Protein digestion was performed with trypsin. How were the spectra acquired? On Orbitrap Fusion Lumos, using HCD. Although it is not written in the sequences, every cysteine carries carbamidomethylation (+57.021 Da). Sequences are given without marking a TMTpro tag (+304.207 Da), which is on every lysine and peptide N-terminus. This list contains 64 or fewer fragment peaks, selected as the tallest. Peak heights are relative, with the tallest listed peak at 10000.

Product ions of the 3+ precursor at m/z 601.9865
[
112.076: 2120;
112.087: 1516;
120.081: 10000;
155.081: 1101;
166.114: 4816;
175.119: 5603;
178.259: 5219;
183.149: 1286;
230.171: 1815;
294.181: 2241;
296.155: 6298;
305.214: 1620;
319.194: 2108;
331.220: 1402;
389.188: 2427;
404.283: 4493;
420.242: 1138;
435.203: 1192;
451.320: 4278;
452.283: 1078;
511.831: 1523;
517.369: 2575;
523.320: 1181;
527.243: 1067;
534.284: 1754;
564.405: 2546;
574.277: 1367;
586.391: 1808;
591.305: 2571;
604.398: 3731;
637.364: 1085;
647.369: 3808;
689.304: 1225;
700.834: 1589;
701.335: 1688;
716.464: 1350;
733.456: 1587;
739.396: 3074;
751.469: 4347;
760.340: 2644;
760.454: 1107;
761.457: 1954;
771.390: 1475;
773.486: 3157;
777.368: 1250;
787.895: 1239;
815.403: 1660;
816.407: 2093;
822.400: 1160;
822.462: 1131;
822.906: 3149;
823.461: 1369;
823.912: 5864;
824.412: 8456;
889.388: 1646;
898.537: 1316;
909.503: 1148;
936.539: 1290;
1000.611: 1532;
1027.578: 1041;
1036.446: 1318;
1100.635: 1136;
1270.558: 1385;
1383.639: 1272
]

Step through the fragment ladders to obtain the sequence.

The precursor ion (m/z 601.9865, charge 3+) has a neutral mass of 1802.938 Da.

y fragments, read from the C-terminus, starting with one water and one proton (19.018):
y1 175.119: +156.101 = R
y2 331.220: +156.101 = R
y4 591.305: +260.085 = possibly E + M (order not shown)
y(n) 777.368: +186.063 = possibly W, or A + D, or E + G (order not shown)
Intact peptide (MH+) less the final y ion: 1026.58 = an unresolved gap

b series, read from the N-terminus, starting from a proton (1.007):
b1 404.283: +403.276 = V with the terminal +304.21
b2 517.369: +113.086 = L/I
b3 604.398: +87.029 = S
b4 751.469: +147.071 = F
b5 898.537: +147.068 = F
b6 1027.578: +129.041 = E

From these steps alone: VLSFFE{186.063}{260.085}RR. Leu and Ile weigh the same, so both are written L.

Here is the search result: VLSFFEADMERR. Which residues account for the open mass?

186.063: AD, 186.064 by calculation
260.085: ME, 260.083 by calculation
Total: 1802.931 Da calculated, 1802.938 Da from the precursor.

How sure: 0.99
Peak assignments:
- 120.081: immonium F
- 296.155: y4²⁺
- 175.119: y1
- 166.114: y2²⁺
- 404.283: b1
- 751.469: b4
- 604.398: b3
- 760.340: y6-NH3
- 517.369: b2
- 591.305: y4
- 389.188: y6²⁺
- 586.391: b3-H2O
- 701.335: y11²⁺ iso1
- 889.388: y7-NH3
- 305.214: tag ion
- 700.834: y11²⁺
- 733.456: b4-H2O
- 112.087: immonium R-NH3
- 331.220: y2
- 1270.558: y10-NH3
- 574.277: y4-NH3
- 1036.446: y8-NH3
- 898.537: b5
- 1383.639: y11-NH3
- 777.368: y6
- 689.304: y5-NH3
- 527.243: y8²⁺
- 1027.578: b6